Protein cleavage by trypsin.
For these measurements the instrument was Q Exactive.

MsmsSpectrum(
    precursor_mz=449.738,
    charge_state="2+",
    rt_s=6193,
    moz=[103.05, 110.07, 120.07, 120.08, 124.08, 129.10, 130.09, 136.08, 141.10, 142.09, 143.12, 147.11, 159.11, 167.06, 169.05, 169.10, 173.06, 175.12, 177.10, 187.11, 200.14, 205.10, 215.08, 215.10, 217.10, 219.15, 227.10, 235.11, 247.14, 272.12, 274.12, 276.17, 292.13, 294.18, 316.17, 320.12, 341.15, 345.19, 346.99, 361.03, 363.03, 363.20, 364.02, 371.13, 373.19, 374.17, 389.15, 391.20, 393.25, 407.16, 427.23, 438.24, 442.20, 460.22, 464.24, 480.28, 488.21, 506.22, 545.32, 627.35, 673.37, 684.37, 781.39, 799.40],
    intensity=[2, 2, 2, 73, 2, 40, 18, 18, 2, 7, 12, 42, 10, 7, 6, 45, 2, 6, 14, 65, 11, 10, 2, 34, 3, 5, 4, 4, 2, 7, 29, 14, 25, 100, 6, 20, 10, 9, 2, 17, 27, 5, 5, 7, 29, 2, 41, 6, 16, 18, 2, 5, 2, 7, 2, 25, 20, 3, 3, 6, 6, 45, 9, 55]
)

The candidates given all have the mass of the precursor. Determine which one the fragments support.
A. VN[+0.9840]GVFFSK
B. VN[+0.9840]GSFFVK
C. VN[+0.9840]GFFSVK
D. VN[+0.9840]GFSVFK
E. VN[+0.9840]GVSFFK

D
Matches (b and y ions) = 6 for A, 8 for B, 7 for C, 10 for D and 7 for E.

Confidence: high
Ions assigned:
  294.18 y2
  120.08 Imm-F
  187.11 a2
  799.40 y7
  684.37 y6
  147.11 y1
  129.10 y1-H2O
  215.10 b2
  274.12 internal GFS-H2O
  480.28 y4
  292.13 internal GFS
  320.12 internal N[+0.9840]GF
  488.21 b5-H2O
  407.16 internal N[+0.9840]GFS
  130.09 y1-NH3
  393.25 y3
  276.17 y2-H2O
  177.10 internal GF-CO
  205.10 internal GF
  781.39 y7-H2O
  272.12 b3
  627.35 y5
  391.20 y7-H2O++
  219.15 internal VF-CO
  235.11 internal FS
  217.10 internal FS-H2O
  506.22 b5
  247.14 internal VF
  173.06 internal N[+0.9840]G